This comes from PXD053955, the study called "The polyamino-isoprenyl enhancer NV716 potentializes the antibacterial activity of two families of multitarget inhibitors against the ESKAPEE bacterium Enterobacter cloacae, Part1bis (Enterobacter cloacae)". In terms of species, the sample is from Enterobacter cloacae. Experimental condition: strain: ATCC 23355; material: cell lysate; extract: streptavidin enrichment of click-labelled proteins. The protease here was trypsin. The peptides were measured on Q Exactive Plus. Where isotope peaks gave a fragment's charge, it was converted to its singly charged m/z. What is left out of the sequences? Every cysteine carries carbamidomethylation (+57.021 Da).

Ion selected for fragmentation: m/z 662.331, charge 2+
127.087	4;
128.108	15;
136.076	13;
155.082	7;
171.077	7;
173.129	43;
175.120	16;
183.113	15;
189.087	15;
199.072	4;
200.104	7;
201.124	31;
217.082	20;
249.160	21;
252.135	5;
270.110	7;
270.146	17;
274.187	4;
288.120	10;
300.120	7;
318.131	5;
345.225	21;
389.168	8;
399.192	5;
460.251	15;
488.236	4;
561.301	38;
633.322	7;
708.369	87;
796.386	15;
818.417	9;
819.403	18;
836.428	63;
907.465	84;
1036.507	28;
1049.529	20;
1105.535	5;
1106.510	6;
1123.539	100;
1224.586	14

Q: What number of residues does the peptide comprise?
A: Peptide length = 12 residues.

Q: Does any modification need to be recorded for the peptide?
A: No modifications to list.

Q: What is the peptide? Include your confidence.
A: VTSEAQFTDAVR, 99%

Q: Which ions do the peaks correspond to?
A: 1123.539 y10 | 708.369 y6 | 907.465 y8 | 836.428 y7 | 173.129 a2 | 561.301 y5 | 201.124 b2 | 1036.507 y9 | 345.225 y3 | 217.082 int(SE) | 819.403 y7-NH3 | 270.146 b3-H2O | 175.120 y1 | 183.113 b2-H2O | 189.087 int(TS) | 460.251 y4 | 1224.586 y11 | 288.120 int(SEA) | 818.417 y7-H2O | 389.168 int(TSEA) | 200.104 int(AQ) | 171.077 int(TS-H2O) | 300.120 int(TSE-H2O) | 270.110 int(SEA-H2O) | 1106.510 y10-NH3 | 399.192 b4-H2O | 1105.535 y10-H2O | 318.131 int(TSE) | 488.236 b5 | 199.072 int(SE-H2O) | 274.187 y2